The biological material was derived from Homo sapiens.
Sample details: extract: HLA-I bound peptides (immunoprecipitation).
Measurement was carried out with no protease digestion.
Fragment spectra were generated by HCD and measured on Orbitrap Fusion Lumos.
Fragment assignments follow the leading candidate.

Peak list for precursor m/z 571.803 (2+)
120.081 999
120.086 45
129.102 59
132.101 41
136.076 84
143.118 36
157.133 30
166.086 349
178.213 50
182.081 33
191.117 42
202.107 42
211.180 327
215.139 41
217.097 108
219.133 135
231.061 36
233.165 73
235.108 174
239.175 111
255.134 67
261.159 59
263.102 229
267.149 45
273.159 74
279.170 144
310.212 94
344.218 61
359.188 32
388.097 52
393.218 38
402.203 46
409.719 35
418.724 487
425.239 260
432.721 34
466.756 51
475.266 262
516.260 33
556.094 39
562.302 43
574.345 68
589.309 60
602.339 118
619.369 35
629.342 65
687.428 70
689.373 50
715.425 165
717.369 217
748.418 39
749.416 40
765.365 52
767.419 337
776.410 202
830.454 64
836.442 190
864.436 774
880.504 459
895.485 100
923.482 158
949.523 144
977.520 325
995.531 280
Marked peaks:
y1	166.086
y2	279.170
y6	767.419
y7	880.504
y8	995.531
b2	263.102
b5	589.309
b6	717.369
b6++	359.188
b7	864.436
b7++	432.721
b8	977.520
y2-H2O	261.159
a2	235.108
a6	689.373
a7	836.442
a8	949.523
imm F	120.081
Best candidate: FDLGRQFLF - 0.99
Chemical formula: C56H79N13O13
Matched intensity: 54%
Bonds covered: 7 of 8
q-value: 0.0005
Protein match: Dol-P-Man:Man(5)GlcNAc(2)-PP-Dol alpha-1,3-mannosyltransferase (ALG3, Q92685)
Residues: 262-270